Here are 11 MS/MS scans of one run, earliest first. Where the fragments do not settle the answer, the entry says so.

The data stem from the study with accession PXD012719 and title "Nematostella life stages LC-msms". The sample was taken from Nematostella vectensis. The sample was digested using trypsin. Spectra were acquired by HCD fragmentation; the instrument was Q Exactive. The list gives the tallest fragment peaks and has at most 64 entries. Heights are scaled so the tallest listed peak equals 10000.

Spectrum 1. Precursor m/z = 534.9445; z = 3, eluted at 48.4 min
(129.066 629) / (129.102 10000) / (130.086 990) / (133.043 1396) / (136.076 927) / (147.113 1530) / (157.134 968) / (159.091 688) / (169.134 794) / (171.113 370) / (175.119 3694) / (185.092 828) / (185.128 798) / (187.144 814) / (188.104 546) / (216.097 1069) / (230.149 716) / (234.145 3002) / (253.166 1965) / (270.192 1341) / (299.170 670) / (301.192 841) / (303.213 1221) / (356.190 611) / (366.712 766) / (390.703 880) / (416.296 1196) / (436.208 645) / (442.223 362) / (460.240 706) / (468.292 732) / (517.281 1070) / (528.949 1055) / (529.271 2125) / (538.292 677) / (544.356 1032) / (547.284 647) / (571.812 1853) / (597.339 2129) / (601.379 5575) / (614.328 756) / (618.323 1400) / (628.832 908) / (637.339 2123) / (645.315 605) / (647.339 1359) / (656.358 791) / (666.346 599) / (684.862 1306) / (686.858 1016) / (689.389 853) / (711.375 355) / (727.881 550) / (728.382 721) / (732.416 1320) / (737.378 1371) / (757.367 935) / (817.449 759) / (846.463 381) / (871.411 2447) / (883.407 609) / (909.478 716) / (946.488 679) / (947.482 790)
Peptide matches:
1) IRPTEC[+57.0215]NMGQLKR, 99%
PTMs: carbamidomethylation on C6; Monoisotopic mass: 1601.8130 Da; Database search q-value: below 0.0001; Stretches of unproven order: I1-R2, P3-T4
Fragment matches:
* 601.38 = y5
* 175.12 = y1
* 871.41 = b7
* 597.34 = b5
* 529.27 = prec-NH3^3
* 253.17 = b2-NH3
* 133.04 = imm C(cam)
* 270.19 = b2
* 732.42 = y6
* 303.21 = y2
* 416.30 = y3
* 544.36 = y4
* 757.37 = b6
* 301.19 = y5^2
* 366.71 = y6^2
* 468.29 = b4
* 299.17 = b5^2
* 436.21 = b7^2
* 846.46 = y7

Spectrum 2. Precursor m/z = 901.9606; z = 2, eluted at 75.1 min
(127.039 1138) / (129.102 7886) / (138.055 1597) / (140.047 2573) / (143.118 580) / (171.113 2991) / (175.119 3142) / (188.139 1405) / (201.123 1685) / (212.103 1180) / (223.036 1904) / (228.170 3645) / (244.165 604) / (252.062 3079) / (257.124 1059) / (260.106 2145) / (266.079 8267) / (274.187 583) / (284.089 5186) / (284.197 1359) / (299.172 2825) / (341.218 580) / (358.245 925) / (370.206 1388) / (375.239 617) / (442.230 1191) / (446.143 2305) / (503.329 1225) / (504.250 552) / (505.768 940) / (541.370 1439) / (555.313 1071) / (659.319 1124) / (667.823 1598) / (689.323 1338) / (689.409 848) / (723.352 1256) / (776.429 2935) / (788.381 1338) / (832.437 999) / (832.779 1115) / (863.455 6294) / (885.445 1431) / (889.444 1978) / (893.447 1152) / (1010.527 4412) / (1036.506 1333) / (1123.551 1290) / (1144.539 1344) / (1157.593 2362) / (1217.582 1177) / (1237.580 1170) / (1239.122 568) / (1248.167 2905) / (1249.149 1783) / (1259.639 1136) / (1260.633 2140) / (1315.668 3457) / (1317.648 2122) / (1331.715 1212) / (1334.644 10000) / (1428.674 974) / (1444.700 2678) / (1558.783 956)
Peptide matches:
1) AVLGQPNSFTVNASNAGR, 99%
PTMs: none; Monoisotopic mass: 1801.9071 Da; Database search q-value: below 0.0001; Stretches of unproven order: A1-V2, T10-V11, N12-A13, S14-G17
Fragment matches:
* 1334.64 = y13
* 175.12 = y1
* 171.11 = b2
* 299.17 = int LGQ
* 1444.70 = y14-H2O
* 889.44 = y9
* 667.82 = y13^2
* 284.20 = b3
* 689.32 = y7
* 1036.51 = y10
* 1123.55 = y11
* 723.35 = y14-NH3^2
* 1237.58 = y12
* 893.45 = prec-NH3^2
* 659.32 = y13-NH3^2
* 143.12 = a2
* 341.22 = b4
* 504.25 = y5
Looks chimeric with: VKENSAQQMQIEGTFFSSGETVKR (3+), giving b2 228.17, y4 503.33, y7 776.43, y8 863.46, b8 885.45, y9 1010.53, b10 1144.54, y10 1157.59, y12 1315.67

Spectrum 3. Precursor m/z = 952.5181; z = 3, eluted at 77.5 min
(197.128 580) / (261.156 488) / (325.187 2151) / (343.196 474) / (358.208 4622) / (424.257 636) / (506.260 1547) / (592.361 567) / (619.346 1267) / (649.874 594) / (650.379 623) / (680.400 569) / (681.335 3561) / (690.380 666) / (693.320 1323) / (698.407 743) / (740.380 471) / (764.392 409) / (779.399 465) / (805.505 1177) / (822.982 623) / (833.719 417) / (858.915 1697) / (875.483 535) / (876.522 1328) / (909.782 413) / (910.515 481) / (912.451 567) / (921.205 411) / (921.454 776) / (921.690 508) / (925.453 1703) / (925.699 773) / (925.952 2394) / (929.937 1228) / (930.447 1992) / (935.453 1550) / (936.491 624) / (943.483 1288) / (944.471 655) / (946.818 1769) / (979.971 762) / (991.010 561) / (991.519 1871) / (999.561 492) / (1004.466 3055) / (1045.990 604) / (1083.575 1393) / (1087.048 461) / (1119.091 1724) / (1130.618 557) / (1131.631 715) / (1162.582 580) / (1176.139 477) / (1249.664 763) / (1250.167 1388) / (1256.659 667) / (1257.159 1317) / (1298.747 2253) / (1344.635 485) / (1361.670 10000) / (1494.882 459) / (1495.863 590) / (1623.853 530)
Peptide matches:
1) LTQYIAGKPVLNPVPSNKIEGYDPNK, 90%
PTMs: none; Monoisotopic mass: 2854.5229 Da; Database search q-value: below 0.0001; Stretches of unproven order: L1-Q3, G7-K8, P9-N12, P15-K18, I19-E20, G21-D23, N25-K26
Fragment matches:
* 1361.67 = y12
* 358.21 = y3
* 681.34 = y12^2
* 1298.75 = b12
* 325.19 = b3-H2O
* 1119.09 = y21^2
* 935.45 = y8
* 506.26 = b4
* 1083.58 = y20^2
* 1250.17 = b23^2+i
* 693.32 = y6
* 1257.16 = y23^2
* 619.35 = b5
* 1249.66 = b23^2
* 698.41 = b13^2
* 690.38 = b6
* 424.26 = int PVLN
* 650.38 = b12^2+i
* 649.87 = b12^2
* 197.13 = b2-H2O
* 991.01 = y18^2
* 875.48 = b8
* 261.16 = y2
* 1344.64 = y12-NH3
* 343.20 = b3
* 779.40 = y14^2
* 1494.88 = b14

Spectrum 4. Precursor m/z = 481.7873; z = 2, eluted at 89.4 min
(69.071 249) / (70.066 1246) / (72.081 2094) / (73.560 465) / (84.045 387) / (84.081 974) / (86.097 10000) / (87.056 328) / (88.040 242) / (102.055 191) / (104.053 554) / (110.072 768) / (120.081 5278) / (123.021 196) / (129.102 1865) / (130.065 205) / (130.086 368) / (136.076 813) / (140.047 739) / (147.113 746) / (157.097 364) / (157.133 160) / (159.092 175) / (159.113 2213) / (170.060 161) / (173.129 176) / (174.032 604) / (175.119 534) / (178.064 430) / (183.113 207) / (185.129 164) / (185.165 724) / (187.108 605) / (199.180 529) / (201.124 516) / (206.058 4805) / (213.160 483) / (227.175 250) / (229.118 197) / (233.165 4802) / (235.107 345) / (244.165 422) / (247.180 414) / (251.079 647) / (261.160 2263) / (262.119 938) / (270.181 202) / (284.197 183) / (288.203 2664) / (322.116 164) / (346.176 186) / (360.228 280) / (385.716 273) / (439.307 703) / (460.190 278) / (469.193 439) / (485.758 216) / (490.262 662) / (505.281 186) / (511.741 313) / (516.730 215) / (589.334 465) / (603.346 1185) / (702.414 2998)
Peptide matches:
1) FIVISDLR, 95%
PTMs: none; Monoisotopic mass: 961.5597 Da; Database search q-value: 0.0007; Stretches of unproven order: F1-I2, S5-D6
Fragment matches:
* 86.10 = imm L/I
* 120.08 = imm F
* 233.17 = a2
* 702.41 = y6
* 288.20 = y2
* 261.16 = b2
* 72.08 = imm V
* 603.35 = y5
* 185.17 = int IV-CO
* 490.26 = y4
* 175.12 = y1
* 201.12 = int IS
* 213.16 = int IV
* 360.23 = b3
* 88.04 = imm D
* 183.11 = int IS-H2O
* 229.12 = int DL
* 173.13 = int IS-CO

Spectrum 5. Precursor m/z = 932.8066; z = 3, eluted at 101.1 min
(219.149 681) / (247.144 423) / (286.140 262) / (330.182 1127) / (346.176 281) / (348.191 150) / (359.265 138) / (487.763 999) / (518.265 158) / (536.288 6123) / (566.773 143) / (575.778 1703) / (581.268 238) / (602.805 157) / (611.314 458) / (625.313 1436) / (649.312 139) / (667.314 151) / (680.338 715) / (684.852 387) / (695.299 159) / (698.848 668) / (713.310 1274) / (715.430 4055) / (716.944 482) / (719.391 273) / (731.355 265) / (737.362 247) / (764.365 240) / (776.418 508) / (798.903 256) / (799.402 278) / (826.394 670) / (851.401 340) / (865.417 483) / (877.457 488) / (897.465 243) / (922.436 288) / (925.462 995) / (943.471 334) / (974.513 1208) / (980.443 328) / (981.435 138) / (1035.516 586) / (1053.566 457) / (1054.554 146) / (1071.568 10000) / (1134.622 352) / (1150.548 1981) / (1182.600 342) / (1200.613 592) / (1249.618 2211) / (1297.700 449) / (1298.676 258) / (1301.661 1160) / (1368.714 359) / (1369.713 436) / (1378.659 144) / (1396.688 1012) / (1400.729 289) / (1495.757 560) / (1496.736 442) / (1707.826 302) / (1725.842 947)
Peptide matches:
1) GLESGHVGGAGLDVFVTEPPTGSSADLVK, 99%
PTMs: none; Monoisotopic mass: 2795.3978 Da; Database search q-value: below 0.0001; Stretches of unproven order: G1-H6, G9-A10, S23-D26, L27-K29
Fragment matches:
* 1071.57 = y11
* 536.29 = y11^2
* 1249.62 = b14
* 1150.55 = b13
* 575.78 = b13^2
* 625.31 = b14^2
* 974.51 = y10
* 1301.66 = y13
* 330.18 = int FVT-H2O
* 1396.69 = b15
* 487.76 = y10^2
* 1725.84 = b18
* 680.34 = b7
* 219.15 = int VF-CO
* 698.85 = b15^2
* 1200.61 = y12
* 1035.52 = b12
* 1495.76 = b16
* 776.42 = y8
* 877.46 = y9
* 865.42 = b10
* 1053.57 = y11-H2O
* 247.14 = int VF
* 1182.60 = y12-H2O
* 1707.83 = b18-H2O
* 1400.73 = y14
* 922.44 = b11
* 799.40 = b17^2+i
* 719.39 = y7
* 286.14 = int GLD
* 798.90 = b17^2
* 737.36 = b8
* 581.27 = b6
* 518.27 = b12^2
* 348.19 = int FVT
* 566.77 = b13-H2O^2
* 359.27 = y3

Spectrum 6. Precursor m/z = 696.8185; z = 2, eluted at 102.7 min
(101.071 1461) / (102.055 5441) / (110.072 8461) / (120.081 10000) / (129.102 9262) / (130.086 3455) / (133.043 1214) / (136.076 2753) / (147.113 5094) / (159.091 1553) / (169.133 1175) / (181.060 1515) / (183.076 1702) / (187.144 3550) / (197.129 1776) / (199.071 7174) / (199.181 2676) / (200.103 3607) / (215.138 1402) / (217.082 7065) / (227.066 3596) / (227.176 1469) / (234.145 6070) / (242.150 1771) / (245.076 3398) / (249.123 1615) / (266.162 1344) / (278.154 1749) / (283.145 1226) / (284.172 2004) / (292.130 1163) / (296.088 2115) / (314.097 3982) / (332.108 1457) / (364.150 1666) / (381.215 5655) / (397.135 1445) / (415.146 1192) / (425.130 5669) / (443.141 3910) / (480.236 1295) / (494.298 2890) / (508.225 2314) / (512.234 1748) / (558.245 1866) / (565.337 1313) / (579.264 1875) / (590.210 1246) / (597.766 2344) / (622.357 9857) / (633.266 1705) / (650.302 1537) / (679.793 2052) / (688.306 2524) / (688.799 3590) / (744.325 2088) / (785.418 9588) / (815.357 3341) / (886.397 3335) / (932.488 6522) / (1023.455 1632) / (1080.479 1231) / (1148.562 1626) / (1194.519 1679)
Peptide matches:
1) EDSEFYGALFSK, 99%
PTMs: none; Monoisotopic mass: 1391.6245 Da; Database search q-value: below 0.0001; Stretches of unproven order: E1-D2
Fragment matches:
* 120.08 = imm F
* 622.36 = y6
* 785.42 = y7
* 129.10 = y1-H2O
* 217.08 = a2
* 932.49 = y8
* 234.15 = y2
* 381.22 = y3
* 102.06 = a1
* 147.11 = y1
* 314.10 = b3-H2O
* 443.14 = b4-H2O
* 227.07 = b2-H2O
* 130.09 = y1-NH3
* 245.08 = b2
* 494.30 = y4
* 136.08 = imm Y
* 688.31 = prec-NH3^2
* 242.15 = int GAL
* 364.15 = int SEF
* 1148.56 = y10
* 332.11 = b3
* 565.34 = y5
* 590.21 = b5-H2O
* 292.13 = int YGA

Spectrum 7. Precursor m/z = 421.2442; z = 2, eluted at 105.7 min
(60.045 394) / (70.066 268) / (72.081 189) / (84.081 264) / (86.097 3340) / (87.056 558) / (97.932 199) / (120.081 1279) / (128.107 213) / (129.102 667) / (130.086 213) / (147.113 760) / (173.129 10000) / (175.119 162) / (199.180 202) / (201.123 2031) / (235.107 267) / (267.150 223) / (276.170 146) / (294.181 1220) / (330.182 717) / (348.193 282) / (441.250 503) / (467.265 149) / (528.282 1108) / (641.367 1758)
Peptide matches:
1) SLLSFFK, 99%
PTMs: none; Monoisotopic mass: 840.4745 Da; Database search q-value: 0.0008; Stretches of unproven order: S1-L2
Fragment matches:
* 173.13 = a2
* 86.10 = imm L/I
* 201.12 = b2
* 641.37 = y5
* 120.08 = imm F
* 294.18 = y2
* 528.28 = y4
* 147.11 = y1
* 330.18 = int LSF-H2O
* 129.10 = y1-H2O
* 441.25 = y3
* 60.05 = a1
* 348.19 = int LSF
* 235.11 = int SF
* 84.08 = imm K-NH3
* 130.09 = y1-NH3
* 276.17 = y2-H2O

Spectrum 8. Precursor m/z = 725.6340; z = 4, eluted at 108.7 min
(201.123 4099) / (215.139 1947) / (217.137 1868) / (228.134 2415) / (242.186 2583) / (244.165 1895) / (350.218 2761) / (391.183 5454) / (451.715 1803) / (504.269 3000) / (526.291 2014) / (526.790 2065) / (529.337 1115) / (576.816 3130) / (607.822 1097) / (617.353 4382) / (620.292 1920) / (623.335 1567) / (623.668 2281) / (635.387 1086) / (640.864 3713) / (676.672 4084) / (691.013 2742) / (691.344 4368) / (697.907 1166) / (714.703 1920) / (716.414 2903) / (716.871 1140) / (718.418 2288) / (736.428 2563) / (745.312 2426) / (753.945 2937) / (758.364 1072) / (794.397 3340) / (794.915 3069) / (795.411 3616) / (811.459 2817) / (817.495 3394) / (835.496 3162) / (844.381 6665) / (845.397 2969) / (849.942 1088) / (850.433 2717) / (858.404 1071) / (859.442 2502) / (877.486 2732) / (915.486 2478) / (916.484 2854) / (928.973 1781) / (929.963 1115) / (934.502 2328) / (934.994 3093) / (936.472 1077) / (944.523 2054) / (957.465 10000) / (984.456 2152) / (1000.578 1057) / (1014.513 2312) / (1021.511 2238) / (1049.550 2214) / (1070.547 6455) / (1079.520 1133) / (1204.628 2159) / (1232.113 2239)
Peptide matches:
1) IVHYDSELLLQGVHDHVDIVLLKDE, 99%
PTMs: none; Monoisotopic mass: 2898.5127 Da; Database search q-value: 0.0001; Stretches of unproven order: I1-H3, Y4-E7, L10-Q11, G12-V13, H14-H16, K23-E25
Fragment matches:
* 957.47 = b8
* 844.38 = b7
* 1070.55 = b9
* 391.18 = y3
* 617.35 = y5
* 691.34 = b18^3+i
* 795.41 = y14^2+i
* 794.40 = b14-NH3^2
* 794.92 = y14^2
* 504.27 = y4
* 716.41 = y6
* 350.22 = b3
* 691.01 = b18^3
* 850.43 = y15-NH3^2
* 915.49 = y16^2
* 944.52 = y8
* 928.97 = b16^2
* 716.87 = y12^2
* 849.94 = y15-H2O^2

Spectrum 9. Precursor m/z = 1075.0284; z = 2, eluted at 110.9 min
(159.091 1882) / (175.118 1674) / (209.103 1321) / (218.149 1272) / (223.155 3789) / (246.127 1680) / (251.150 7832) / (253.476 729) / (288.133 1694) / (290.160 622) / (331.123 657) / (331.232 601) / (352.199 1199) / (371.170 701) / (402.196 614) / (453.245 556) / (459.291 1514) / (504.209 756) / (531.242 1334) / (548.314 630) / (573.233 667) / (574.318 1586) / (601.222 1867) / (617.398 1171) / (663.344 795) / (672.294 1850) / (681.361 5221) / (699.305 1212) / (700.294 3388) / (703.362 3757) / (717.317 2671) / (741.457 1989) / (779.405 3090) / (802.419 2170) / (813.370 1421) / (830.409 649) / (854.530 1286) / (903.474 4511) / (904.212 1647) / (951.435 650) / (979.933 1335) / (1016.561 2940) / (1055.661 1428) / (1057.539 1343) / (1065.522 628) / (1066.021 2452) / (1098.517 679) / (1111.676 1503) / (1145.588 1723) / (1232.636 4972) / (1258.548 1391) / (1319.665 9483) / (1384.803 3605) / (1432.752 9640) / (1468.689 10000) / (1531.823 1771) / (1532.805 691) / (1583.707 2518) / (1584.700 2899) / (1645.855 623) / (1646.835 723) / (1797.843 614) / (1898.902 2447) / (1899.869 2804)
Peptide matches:
1) WTTDNVLSSEITVEDQIAK, 90%
PTMs: none; Monoisotopic mass: 2148.0586 Da; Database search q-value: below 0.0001; Stretches of unproven order: W1-T2, T3-D4, A18-K19
Fragment matches:
* 1432.75 = y13
* 1319.67 = y12
* 1232.64 = y11
* 903.47 = y8
* 703.36 = y6
* 700.29 = b6-NH3
* 1016.56 = y9
* 717.32 = b6
* 1066.02 = prec-H2O^2
* 802.42 = y7
* 159.09 = imm W
* 601.22 = b5-NH3
* 1531.82 = y14
* 1145.59 = y10
* 288.13 = b2
* 574.32 = y5
* 459.29 = y4
* 813.37 = b7-NH3
* 218.15 = y2
* 699.31 = b6-H2O
* 504.21 = b4
* 371.17 = b3-H2O
* 331.12 = int TDN
* 830.41 = b7
* 1645.86 = y15
* 331.23 = y3

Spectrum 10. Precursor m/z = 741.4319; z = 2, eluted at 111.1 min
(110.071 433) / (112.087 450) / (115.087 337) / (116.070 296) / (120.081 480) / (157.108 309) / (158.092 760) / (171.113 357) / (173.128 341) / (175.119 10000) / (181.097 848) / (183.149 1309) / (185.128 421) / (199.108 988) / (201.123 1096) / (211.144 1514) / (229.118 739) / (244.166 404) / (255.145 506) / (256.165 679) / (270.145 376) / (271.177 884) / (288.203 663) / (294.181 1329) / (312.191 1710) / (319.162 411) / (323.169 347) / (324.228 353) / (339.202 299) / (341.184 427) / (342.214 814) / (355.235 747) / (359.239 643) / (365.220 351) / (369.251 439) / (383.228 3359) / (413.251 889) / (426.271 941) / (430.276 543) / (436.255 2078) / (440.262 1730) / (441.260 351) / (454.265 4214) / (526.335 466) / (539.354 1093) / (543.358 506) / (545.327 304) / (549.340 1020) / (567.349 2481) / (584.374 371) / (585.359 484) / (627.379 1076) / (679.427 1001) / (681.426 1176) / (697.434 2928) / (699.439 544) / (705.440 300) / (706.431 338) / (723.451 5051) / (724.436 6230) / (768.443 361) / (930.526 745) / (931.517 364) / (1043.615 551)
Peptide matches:
1) EVPLISNAILIGDK, 65%
Fragment matches:
* 201.12 = a2
* 627.38 = y12^2
* 413.25 = y8-H2O^2
* 930.53 = y9
* 229.12 = b2
* 1043.62 = y10
* 319.16 = y3
* 545.33 = y5

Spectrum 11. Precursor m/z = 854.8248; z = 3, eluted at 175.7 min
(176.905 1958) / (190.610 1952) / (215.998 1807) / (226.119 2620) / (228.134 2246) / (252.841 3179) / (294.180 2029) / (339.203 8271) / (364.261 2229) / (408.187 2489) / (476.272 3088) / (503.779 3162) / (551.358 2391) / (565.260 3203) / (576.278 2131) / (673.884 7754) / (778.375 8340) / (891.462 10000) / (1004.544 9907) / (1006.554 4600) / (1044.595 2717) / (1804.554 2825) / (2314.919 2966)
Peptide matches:
1) LVPQLPTLENLLNILIMNSGIEK, 60%
Fragment matches:
* 891.46 = y8
* 1004.54 = y9
* 778.38 = y7
* 339.20 = int PQL
* 1006.55 = y18^2
* 551.36 = b5